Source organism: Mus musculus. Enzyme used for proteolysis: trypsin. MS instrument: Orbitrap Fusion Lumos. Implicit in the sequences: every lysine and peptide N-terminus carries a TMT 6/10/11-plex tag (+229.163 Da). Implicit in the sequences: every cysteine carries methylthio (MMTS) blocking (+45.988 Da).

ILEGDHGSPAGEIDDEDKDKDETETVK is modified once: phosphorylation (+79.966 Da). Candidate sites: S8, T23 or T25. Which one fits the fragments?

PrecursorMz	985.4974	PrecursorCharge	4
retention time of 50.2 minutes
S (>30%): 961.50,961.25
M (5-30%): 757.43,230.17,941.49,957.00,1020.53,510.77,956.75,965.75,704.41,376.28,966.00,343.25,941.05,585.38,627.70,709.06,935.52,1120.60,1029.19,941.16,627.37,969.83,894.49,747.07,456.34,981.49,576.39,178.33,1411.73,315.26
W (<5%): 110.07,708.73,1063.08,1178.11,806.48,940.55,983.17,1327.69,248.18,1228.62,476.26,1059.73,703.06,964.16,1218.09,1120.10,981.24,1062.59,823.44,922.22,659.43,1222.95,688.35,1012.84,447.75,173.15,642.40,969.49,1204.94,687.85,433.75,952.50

Judged by y8^2 at 704.41, y6 at 935.52 and y19^3 at 941.16, the fit is to S8 and not to T23. Agreement with y8^2 at 704.41, y6 at 935.52 and y19^3 at 941.16 is found for S8 but not for T25. Site = S8; peptide = ILEGDHGS[+79.9663]PAGEIDDEDKDKDETETVK.

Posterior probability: 99%
Peak labels: 757.43 [b5] | 230.17 [intact tag] | 1020.53 [b8-H3PO4] | 510.77 [b8-H3PO4^2] | 704.41 [y8^2] | 376.28 [y1] | 343.25 [b1] | 941.05 [y10^2 13C] | 585.38 [b3] | 627.70 [y10^3 13C] | 709.06 [y12^3 13C] | 935.52 [y6] | 1120.60 [y13^2 13C] | 941.16 [y19^3] | 627.37 [y10^3] | 894.49 [b6] | 747.07 [y13^3] | 456.34 [b2] | 981.49 [precursor-NH3^4 13C] | 576.39 [y3] | 315.26 [a1] | 110.07 [imm. H] | 708.73 [y12^3] | 1063.08 [y12^2 13C] | 806.48 [y5] | 940.55 [y10^2] | 476.26 [b7^2] | 1120.10 [y13^2] | 981.24 [precursor-NH3^4] | 1062.59 [y12^2] | 688.35 [b12-H3PO4^2 13C] | 447.75 [b6^2] | 642.40 [b4] | 687.85 [b12-H3PO4^2]